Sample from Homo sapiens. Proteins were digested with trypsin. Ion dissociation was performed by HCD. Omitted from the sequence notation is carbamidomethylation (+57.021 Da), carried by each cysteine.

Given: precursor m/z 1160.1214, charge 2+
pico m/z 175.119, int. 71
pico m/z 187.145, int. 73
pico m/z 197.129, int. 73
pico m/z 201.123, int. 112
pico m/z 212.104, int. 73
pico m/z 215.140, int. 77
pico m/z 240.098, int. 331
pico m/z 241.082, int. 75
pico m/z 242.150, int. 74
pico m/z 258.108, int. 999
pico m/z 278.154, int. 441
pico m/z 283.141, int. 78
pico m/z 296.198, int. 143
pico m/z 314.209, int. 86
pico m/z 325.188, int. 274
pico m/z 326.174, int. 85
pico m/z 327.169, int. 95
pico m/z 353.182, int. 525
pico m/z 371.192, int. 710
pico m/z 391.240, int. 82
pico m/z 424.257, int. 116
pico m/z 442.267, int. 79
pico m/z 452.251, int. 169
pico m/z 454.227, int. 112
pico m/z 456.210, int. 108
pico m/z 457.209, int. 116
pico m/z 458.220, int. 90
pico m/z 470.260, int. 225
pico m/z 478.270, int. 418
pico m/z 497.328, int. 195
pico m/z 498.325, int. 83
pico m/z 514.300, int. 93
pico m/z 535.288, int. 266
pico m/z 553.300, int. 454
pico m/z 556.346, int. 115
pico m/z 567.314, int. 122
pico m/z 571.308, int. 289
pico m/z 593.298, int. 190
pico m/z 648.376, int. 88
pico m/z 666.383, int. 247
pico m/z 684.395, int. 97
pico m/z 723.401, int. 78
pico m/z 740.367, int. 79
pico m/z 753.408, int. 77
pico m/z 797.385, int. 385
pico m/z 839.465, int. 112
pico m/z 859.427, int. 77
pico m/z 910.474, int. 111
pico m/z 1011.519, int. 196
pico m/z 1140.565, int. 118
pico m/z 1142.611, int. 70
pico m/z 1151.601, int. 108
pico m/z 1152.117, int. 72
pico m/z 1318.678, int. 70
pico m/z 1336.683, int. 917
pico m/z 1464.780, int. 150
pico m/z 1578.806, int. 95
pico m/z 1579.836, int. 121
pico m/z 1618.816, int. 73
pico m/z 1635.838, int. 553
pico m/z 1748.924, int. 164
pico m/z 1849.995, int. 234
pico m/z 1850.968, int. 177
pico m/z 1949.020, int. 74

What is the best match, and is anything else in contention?
EQIVTIGNKPVETIGFDSIMK
ID confidence: 99%

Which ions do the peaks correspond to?
TI-CO internal 187.145, PV internal 197.129, VT internal 201.123, TI internal 215.140, b2-H2O 240.098, b2-NH3 241.082, QI internal 242.150, b2 258.108, y2 278.154, IVT-H2O internal 296.198, IVT internal 314.209, b3-H2O 353.182, b3 371.192, y3 391.240, a4 442.267, b4-H2O 452.251, b4 470.260, y4 478.270, b5-H2O 553.300, b5 571.308, y5 593.298, b6-H2O 666.383, b6 684.395, b7-H2O 723.401, y6 740.367, b14-NH3^2 753.408, y7 797.385, y8 910.474, y9 1011.519, y10 1140.565, precursor-NH3^2 1151.601, y12-H2O 1318.678, y12 1336.683, y13 1464.780, y14 1578.806, y15-NH3 1618.816, y15 1635.838, y16 1748.924, y17 1849.995, y18 1949.020